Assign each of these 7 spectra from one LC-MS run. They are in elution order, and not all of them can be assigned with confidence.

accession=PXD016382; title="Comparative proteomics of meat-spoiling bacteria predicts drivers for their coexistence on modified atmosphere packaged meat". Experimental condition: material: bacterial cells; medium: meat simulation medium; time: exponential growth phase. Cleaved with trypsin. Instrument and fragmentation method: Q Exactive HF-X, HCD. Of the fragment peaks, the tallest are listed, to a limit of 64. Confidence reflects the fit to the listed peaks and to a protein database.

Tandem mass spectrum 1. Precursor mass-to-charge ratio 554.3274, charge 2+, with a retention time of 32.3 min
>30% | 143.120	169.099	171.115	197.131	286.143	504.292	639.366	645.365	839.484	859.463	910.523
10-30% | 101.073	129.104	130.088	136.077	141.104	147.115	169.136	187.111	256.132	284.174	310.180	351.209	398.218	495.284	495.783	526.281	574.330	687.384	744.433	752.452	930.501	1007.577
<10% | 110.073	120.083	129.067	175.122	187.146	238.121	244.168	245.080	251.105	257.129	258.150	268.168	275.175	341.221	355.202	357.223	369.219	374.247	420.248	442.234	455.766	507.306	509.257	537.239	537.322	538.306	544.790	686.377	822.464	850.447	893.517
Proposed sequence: VPASILQNHK at M+1 (prob. 0.99)
Labelled peaks:
imm. Q: 101.073
imm. H: 110.073
y1-H2O: 129.104
y1-NH3: 130.088
y1: 147.115
a2: 169.136
b2: 197.131
int PAS-H2O: 238.121
int PAS: 256.132
b3: 268.168
y2: 284.174
b4: 355.202
int PASI: 369.219
y3: 398.218
y7^2: 420.248
y8^2: 455.766
y9-H2O^2: 495.284
y9-NH3^2: 495.783
y9^2: 504.292
y4-NH3: 509.257
y4: 526.281
y5: 639.366
y6: 752.452
y7-NH3: 822.464
y7: 839.484
y8: 910.523
y9: 1007.577

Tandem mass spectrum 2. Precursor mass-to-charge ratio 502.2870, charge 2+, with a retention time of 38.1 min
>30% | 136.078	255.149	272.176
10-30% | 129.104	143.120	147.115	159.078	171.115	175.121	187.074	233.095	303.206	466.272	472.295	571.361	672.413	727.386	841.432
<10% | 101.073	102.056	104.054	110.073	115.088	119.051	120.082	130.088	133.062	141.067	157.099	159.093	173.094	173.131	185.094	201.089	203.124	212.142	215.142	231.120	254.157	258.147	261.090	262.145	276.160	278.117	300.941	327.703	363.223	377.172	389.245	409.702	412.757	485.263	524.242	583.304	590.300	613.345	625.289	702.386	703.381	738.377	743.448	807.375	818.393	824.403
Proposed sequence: TGQLDVIEK at M+1 (prob. 0.70); or something unlisted (prob. 0.30)
Labelled peaks:
imm. Q: 101.073
imm. E: 102.056
y1-H2O: 129.104
y1-NH3: 130.088
b2-H2O: 141.067
y1: 147.115
b2: 159.078
y2-H2O: 258.147
y2: 276.160
y3: 389.245

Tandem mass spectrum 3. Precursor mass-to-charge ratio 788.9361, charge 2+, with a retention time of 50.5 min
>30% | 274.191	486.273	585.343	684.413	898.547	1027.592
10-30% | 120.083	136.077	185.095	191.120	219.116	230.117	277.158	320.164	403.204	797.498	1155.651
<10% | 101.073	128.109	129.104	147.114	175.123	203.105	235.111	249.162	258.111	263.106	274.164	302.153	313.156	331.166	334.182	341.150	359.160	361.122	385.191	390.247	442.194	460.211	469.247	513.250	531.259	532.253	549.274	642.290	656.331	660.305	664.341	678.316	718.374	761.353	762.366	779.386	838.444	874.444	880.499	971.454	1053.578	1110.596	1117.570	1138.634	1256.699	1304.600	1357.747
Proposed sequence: AFTTQETIVVPDVR at M+1 (prob. 0.99)
Labelled peaks:
imm. Q: 101.073
imm. F: 120.083
y1: 175.123
int TT-H2O: 185.095
a2: 191.120
int TT: 203.105
b2: 219.116
int TQ: 230.117
int QE: 258.111
y2: 274.191
b3-H2O: 302.153
int TTQ-H2O: 313.156
b3: 320.164
int TTQ: 331.166
int TQE-H2O: 341.150
int TQE: 359.160
y7-H2O^2: 390.247
b4-H2O: 403.204
int TTQE: 460.211
y4-NH3: 469.247
y4: 486.273
b5-H2O: 531.259
b5: 549.274
y5: 585.343
b6-H2O: 660.305
b6: 678.316
y6: 684.413
b7-H2O: 761.353
y7: 797.498
b8-H2O: 874.444
y8: 898.547
y9: 1027.592
y10-NH3: 1138.634
y10: 1155.651
y11: 1256.699
y12: 1357.747

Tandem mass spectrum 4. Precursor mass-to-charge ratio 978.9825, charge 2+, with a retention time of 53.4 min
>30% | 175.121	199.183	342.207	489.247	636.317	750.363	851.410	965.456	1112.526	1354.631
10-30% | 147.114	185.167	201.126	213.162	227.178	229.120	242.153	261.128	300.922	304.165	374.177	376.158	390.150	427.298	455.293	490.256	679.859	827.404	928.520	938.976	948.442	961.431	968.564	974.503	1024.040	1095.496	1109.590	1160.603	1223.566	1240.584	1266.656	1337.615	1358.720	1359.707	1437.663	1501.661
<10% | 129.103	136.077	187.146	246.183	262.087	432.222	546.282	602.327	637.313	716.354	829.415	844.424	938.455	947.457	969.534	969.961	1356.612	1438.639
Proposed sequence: LLDIM[+15.9949]NQFNTNFGQER at M+1 (prob. 0.99)
Labelled peaks:
y1: 175.121
a2: 199.183
int LD-CO: 201.126
b2: 227.178
int LD: 229.120
int IM[+15.9949]: 261.128
int M[+15.9949]N: 262.087
y2: 304.165
b3: 342.207
int DIM[+15.9949]: 376.158
int M[+15.9949]NQ: 390.150
a4: 427.298
y3: 432.222
b4: 455.293
y4: 489.247
b5: 602.327
y5: 636.317
y6: 750.363
b7-NH3: 827.404
y7: 851.410
y8: 965.456
parent-NH3^2: 969.961
y9-NH3: 1095.496
y9: 1112.526
y10-NH3: 1223.566
y10: 1240.584
y11-NH3: 1337.615
y11: 1354.631
y12-CH4SO: 1437.663
y12: 1501.661

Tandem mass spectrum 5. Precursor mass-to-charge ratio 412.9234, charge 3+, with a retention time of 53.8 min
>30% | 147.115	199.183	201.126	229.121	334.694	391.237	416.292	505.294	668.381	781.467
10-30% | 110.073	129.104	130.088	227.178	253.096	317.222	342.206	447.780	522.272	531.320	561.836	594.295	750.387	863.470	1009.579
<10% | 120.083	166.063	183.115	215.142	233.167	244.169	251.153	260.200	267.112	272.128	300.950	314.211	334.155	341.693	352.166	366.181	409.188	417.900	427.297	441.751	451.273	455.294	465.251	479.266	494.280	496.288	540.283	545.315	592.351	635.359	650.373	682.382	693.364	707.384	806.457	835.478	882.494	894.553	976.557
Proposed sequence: IIDLIHDVGLK at M+1 (prob. 0.99)
Labelled peaks:
imm. H: 110.073
y1-H2O: 129.104
y1-NH3: 130.088
y1: 147.115
a2: 199.183
int ID-CO: 201.126
b2: 227.178
int ID: 229.121
int IH: 251.153
int HD: 253.096
y2: 260.200
int DVG: 272.128
a3: 314.211
y3: 317.222
y6^2: 334.694
b3: 342.206
int HDV: 352.166
int IHD: 366.181
y7^2: 391.237
int HDVG: 409.188
y4: 416.292
a4: 427.297
y8^2: 447.780
b4: 455.294
int IHDV: 465.251
int DLIH: 479.266
y9-H2O^2: 496.288
y9^2: 505.294
y5: 531.320
y10^2: 561.836
y6-H2O: 650.373
y6: 668.381
y7: 781.467
y8: 894.553
b9: 976.557
y9: 1009.579

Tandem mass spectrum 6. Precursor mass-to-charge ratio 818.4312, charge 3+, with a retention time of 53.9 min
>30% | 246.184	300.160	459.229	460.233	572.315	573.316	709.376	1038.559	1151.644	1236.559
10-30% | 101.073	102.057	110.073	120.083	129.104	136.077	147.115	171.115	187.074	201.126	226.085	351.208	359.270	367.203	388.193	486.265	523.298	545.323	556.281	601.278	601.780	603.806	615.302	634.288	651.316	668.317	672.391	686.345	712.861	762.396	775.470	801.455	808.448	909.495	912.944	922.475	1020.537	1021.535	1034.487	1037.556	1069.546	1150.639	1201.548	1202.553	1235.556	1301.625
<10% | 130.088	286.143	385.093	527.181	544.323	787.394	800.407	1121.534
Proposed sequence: DKIEEATNGDQVIQTVWGVGYK at M+3 (prob. 0.90); or DKIEEATN[+0.9840]GDQVIQTVWGVGYK at M+2 (prob. 0.10)
The 1 Da shift has two readings: isotope or deamidation.
Labelled peaks (top candidate):
imm. Q: 101.073
imm. E: 102.057
y1-H2O: 129.104
y1-NH3: 130.088
imm. Y: 136.077
y1: 147.115
y3: 367.203
b4: 486.265
y5: 523.298
b11^2: 601.278
b11^2 iso1: 601.780
b5: 615.302
b6: 686.345
y6: 709.376
b7: 787.394
y7: 808.448
y8: 909.495
y9-NH3: 1020.537
y9-NH3 iso1: 1021.535
y9: 1037.556
y9 iso1: 1038.559
y10: 1150.639
y10 iso1: 1151.644
b11: 1201.548
b11 iso1: 1202.553

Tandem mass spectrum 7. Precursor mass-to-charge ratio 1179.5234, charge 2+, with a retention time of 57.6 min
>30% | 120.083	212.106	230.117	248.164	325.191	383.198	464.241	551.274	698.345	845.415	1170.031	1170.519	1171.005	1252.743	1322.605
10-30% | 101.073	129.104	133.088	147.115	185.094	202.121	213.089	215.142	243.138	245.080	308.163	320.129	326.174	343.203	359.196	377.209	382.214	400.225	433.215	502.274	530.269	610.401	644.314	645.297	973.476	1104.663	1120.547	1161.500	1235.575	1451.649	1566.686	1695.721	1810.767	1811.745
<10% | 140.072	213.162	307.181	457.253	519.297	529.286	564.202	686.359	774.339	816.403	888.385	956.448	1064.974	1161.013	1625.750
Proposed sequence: QTLGFDEDESDFQFFSSETK at M+1 (prob. 0.65); or QTLGFN[+0.9840]EDESDFQFFSSETK at M+1 (prob. 0.25)
Labelled peaks (top candidate):
a1: 101.073
imm. F: 120.083
y1-H2O: 129.104
y1: 147.115
a2: 202.121
b2-H2O: 212.106
b2-NH3: 213.089
int TL: 215.142
b2: 230.117
int DE: 245.080
y2: 248.164
int GFD: 320.129
b3-H2O: 325.191
b3-NH3: 326.174
b3: 343.203
y3-H2O: 359.196
y3: 377.209
b4-H2O: 382.214
b4-NH3: 383.198
b4: 400.225
int LGFD: 433.215
y4: 464.241
b5-H2O: 529.286
b5-NH3: 530.269
y5: 551.274
b6-H2O: 644.314
b6-NH3: 645.297
y6: 698.345
b7-NH3: 774.339
y7: 845.415
b8-H2O: 888.385
y8-NH3: 956.448
y8: 973.476
y9: 1120.547
parent-NH3^2: 1170.519
y10: 1235.575
y11: 1322.605
y12: 1451.649
y13: 1566.686
y14: 1695.721
y15: 1810.767